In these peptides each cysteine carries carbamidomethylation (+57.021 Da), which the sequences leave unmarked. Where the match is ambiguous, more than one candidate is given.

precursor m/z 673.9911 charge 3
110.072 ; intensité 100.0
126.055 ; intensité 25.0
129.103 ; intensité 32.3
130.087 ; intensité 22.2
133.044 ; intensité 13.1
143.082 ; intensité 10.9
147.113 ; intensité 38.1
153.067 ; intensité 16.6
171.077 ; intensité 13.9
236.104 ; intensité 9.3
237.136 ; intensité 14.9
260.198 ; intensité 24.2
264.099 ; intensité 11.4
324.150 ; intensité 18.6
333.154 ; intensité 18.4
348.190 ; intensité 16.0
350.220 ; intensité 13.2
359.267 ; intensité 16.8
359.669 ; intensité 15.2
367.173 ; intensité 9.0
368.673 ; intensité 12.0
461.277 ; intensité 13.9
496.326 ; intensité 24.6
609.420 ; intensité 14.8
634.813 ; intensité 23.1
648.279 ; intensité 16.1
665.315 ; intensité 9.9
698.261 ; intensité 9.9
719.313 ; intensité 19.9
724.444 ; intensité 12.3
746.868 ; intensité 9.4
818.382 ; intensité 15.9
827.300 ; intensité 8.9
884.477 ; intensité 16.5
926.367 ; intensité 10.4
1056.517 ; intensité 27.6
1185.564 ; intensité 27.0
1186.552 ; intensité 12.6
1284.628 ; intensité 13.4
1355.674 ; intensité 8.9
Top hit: (+42.01)-QQTQHAVEGDCDIHVLK [0.80]
Observed mass: 2018.951 Da
Interpreted peaks: 110.072: immonium H, 147.113: y1, 129.103: y1-H2O, 1056.517: y9, 1185.564: y10, 496.326: y4, 260.198: y2, 130.087: y1-NH3, 719.313: b6-NH3, 324.150: b5-H2O(2+), 333.154: b5(2+), 359.267: y3, 884.477: y7, 648.279: b5-NH3, 818.382: b7-NH3, 359.669: b6-H2O(2+), 237.136: internal HV, 171.077: b1, 1284.628: y11, 350.220: internal IHV, 133.044: immonium C(cam), 724.444: y6, 368.673: b6(2+), 143.082: a1, 746.868: y13(2+), 367.173: internal TQH, 1355.674: y12

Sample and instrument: The analysed material came from Homo sapiens. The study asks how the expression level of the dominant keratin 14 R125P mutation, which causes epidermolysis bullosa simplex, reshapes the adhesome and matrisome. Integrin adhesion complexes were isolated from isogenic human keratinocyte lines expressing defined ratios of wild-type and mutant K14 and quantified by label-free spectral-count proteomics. Conditions of this sample: material: integrin adhesion complexes from keratinocytes; time: 72 h culture; extract: DTBP-crosslinked integrin adhesion complex isolation, in-gel trypsin digestion. Digestion of the proteins employed trypsin. Instrument used: Q Exactive HF.